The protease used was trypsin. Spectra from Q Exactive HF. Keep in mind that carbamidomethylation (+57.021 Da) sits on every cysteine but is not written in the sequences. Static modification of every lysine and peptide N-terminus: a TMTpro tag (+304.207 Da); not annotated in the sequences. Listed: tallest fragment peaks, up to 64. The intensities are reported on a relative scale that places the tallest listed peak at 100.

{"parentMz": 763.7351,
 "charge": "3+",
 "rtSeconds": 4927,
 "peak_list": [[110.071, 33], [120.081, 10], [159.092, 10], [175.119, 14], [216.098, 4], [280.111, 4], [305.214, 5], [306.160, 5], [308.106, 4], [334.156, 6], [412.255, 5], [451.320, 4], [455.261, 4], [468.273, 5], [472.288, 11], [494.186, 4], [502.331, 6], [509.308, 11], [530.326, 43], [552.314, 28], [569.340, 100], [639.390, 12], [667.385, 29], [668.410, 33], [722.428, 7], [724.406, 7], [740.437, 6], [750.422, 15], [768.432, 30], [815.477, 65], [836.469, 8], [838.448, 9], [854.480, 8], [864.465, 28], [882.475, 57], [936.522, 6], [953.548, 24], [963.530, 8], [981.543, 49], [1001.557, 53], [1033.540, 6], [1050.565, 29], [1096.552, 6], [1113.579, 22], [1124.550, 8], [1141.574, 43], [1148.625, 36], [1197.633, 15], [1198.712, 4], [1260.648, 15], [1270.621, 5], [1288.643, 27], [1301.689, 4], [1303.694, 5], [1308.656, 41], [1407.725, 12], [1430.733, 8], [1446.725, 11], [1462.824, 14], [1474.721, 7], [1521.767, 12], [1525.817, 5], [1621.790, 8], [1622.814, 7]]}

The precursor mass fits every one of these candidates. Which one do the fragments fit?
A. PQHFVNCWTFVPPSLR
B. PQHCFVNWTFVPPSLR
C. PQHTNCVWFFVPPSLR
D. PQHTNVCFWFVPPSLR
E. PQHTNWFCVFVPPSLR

PQHTNVCFWFVPPSLR, option D.

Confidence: very strong
Assignments: Imm-H (110.071), Imm-F (120.081), Imm-W (159.092), y1+ (175.119), internal-TN (216.098), internal-CF-CO (280.111), tag ion (305.214), internal-FW-CO (306.160), internal-CF (308.106), internal-FW (334.156), y4-NH3+ (455.261), y4+ (472.288), internal-CFW (494.186), a2+ (502.331), b2+ (530.326), y5-NH3+ (552.314), y5+ (569.340), a3+ (639.390), b3+ (667.385), y6+ (668.410), a4+ (740.437), b4-H2O+ (750.422), b4+ (768.432), y7+ (815.477), a5+ (854.480), b5-H2O+ (864.465), b5+ (882.475), a6+ (953.548), b6-H2O+ (963.530), b6+ (981.543), y8+ (1001.557), a7+ (1113.579), b7-NH3+ (1124.550), b7+ (1141.574), y9+ (1148.625), a8+ (1260.648), b8-H2O+ (1270.621), b8+ (1288.643), y10+ (1308.656), y11+ (1407.725), a9+ (1446.725), b9+ (1474.721), y12+ (1521.767), b10+ (1621.790), y13+ (1622.814)